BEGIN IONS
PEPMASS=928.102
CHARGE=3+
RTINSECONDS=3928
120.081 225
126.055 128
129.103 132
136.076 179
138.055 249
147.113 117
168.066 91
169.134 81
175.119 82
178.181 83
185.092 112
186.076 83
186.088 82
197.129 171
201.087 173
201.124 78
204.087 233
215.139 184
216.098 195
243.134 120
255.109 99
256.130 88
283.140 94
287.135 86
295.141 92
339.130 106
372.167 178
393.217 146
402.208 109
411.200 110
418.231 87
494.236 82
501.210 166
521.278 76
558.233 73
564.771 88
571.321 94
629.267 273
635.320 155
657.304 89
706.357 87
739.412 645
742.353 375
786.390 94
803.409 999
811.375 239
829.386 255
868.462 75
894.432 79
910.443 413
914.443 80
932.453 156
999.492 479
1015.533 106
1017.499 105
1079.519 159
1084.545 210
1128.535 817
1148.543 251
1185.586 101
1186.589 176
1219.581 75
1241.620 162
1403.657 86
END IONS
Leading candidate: AYHEQLSVAEITNSC(cam)FEPANQM(ox)VK (99%)
Modifications: carbamidomethylation on C15 and oxidation on M22; Elemental formula: C119H184N32O41S2; Cleavages seen: 16 of 23; Precursor neutral mass: 2781.284 Da; Order taken from the database: A1-H3, V8-A9, T12-C15, M22-V23
Peaks accounted for: y1 +K at 147.113, y3 +M(ox)V at 393.217, y4 +Q at 521.278, y5 +N at 635.320, y6 +A at 706.357, y7 +P at 803.409, y7(2+) at 402.208, y8 +E at 932.453, y9 +F at 1079.519, b3 +AYH at 372.167, b4 +E at 501.210, b5 +Q at 629.267, b6 +L at 742.353, b7 +S at 829.386, b9 +VA at 999.492, b10 +E at 1128.535, b10(2+) at 564.771, b11 +I at 1241.620, y1-H2O at 129.103, y5-CH4SO at 571.321, y7-CH4SO at 739.412, y7-NH3 at 786.390, y8-H2O at 914.443, b7-H2O at 811.375, b8-H2O at 910.443, int(AN) at 186.088, int(IT-H2O) at 197.129, int(AE) at 201.087, int(LS) at 201.124, int(IT) at 215.139, int(TN) at 216.098, int(EI) at 243.134, int(PAN) at 283.140, int(PANQ) at 411.200, int(YHEQ) at 558.233, int(PANQM(ox)V) at 657.304, imm F at 120.081, imm Y at 136.076

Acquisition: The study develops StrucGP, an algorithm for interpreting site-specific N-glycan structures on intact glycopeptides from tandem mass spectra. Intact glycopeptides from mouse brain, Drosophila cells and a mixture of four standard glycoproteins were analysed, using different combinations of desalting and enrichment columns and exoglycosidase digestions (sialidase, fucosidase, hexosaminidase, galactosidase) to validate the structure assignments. Sample details: organism: Mus musculus; material: brain; treatment: hexosaminidase. Enzymatic digestion was performed using trypsin. Setup: Orbitrap Fusion Lumos, HCD.